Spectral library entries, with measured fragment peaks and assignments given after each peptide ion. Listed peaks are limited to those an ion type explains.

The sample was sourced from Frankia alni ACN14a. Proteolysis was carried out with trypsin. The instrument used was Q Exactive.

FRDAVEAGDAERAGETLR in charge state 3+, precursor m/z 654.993
175.119 760 y1
287.151 141 b2-NH3
304.177 76 b2
389.252 139 y3
401.729 161 y7²⁺
419.204 90 b3
501.770 999 y9²⁺
575.315 80 y5
589.307 81 b5
623.312 227 y12²⁺
646.346 205 y6
648.991 117 prec-H2O³⁺
649.320 203 prec-NH3³⁺
687.831 151 y13²⁺
718.351 186 b6
737.366 107 y14²⁺
772.884 160 y15²⁺
785.430 74 y7-NH3
787.867 124 b15²⁺
789.382 71 b7
830.400 338 y16²⁺
838.394 146 b16²⁺
894.926 135 b17²⁺
961.438 463 b9
Est. probability: 99%

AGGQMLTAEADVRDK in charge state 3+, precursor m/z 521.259
129.066 778 b2
129.102 535 y1-H2O
147.113 387 y1
186.087 922 b3
243.109 498 int(GGQ)
502.754 672 y9²⁺
517.310 859 y4
559.295 507 y10²⁺
632.337 362 y5
703.372 571 y6
832.416 642 y7
903.455 782 y8
1004.502 999 y9
Est. probability: 99%

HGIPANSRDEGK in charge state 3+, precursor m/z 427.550
110.072 999 immonium H
129.102 272 y1-H2O
130.086 137 y1-NH3
141.102 60 int(PA-CO)
143.118 163 int(GI-CO)
147.113 85 y1
167.094 30 y3²⁺
169.097 34 int(PA)
171.112 23 int(GI)
186.124 28 y2-H2O
195.088 385 b2
204.135 176 y2
290.161 210 b3-H2O
308.172 317 b3
315.165 45 y3-H2O
333.176 35 y3
474.735 34 b9²⁺
487.238 412 y9²⁺
539.260 38 b10²⁺
567.764 29 b11²⁺
641.297 101 int(PANSRD)
691.328 35 y6
805.378 44 y7
876.417 28 y8
973.467 93 y9
Est. probability: 99%